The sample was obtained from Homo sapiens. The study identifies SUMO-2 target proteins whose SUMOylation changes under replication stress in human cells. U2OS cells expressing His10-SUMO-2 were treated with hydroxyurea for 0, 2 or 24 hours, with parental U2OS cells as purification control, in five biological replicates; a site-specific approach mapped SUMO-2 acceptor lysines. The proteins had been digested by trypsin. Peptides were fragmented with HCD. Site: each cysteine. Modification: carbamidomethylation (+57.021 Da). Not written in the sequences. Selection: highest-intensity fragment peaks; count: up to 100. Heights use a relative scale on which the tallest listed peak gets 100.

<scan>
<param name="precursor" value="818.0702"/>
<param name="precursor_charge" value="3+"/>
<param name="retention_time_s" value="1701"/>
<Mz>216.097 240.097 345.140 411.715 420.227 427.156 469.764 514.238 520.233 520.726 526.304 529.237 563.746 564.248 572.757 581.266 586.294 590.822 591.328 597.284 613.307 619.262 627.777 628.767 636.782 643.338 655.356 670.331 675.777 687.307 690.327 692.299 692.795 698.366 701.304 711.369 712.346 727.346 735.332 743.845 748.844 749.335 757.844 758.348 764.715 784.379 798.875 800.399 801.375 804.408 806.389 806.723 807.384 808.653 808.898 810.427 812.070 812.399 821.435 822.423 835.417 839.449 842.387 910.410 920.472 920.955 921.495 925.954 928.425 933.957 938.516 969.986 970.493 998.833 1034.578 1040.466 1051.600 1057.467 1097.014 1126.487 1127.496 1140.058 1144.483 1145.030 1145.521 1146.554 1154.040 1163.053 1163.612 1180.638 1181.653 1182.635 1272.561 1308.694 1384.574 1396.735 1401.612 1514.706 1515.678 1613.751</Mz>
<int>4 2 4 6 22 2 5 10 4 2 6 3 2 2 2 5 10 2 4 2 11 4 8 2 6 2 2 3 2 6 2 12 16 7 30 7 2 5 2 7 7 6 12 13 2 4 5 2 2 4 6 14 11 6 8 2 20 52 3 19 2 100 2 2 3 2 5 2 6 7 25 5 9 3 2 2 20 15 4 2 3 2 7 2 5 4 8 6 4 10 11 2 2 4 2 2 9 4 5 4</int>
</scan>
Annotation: 586.294 y6+, 839.449 y8+, 420.227 y8++, 938.516 y9+, 469.764 y9++, 1051.600 y10+, 526.304 y10++, 1180.638 y11+, 590.822 y11++, 1308.694 y12+, 698.366 y13++, 969.986 y20++, 514.238 b4+, 613.307 b5+, 670.331 b6+, 727.346 b7+, 784.379 b8+, 928.425 b10+, 1057.467 b11+, 529.237 b11++, 1144.483 b12+, 572.757 b12++, 1272.561 b13+, 636.782 b13++, 1401.612 b14+, 701.304 b14++, 1514.706 b15+, 757.844 b15++, 1613.751 b16+, 807.384 b16++, 933.957 b18++, 822.423 y8-NH3+, 411.715 y8-NH3++, 921.495 y9-NH3+, 1034.578 y10-NH3+, 1163.612 y11-NH3+, 1154.040 y23-NH3++, 910.410 b10-H2O+, 520.233 b11-H2O++, 520.726 b11-NH3++, 1126.487 b12-H2O+, 563.746 b12-H2O++, 564.248 b12-NH3++, 627.777 b13-H2O++, 1384.574 b14-NH3+, 692.299 b14-H2O++, 692.795 b14-NH3++, 748.844 b15-H2O++, 749.335 b15-NH3++, 798.875 b16-NH3++, 1145.030 b23-NH3++, 812.070 precursor-H2O+++, 812.399 precursor-NH3+++, 216.097 int SQ, 345.140 int ESQ, 758.348 b15++ iso1, 970.493 y20++ iso1
Ranked matches:
#1 QRNDVGGGGSESQELVPRPGGNNK - probable, 95%
PTMs: none
Monoisotopic mass: 2451.1851 Da
Mass error: +1.5 ppm
Explained intensity: 78%
Protein's organism: Homo sapiens
Order taken from the database: Q1-D4, G9-S10, P17-R18, P19-K24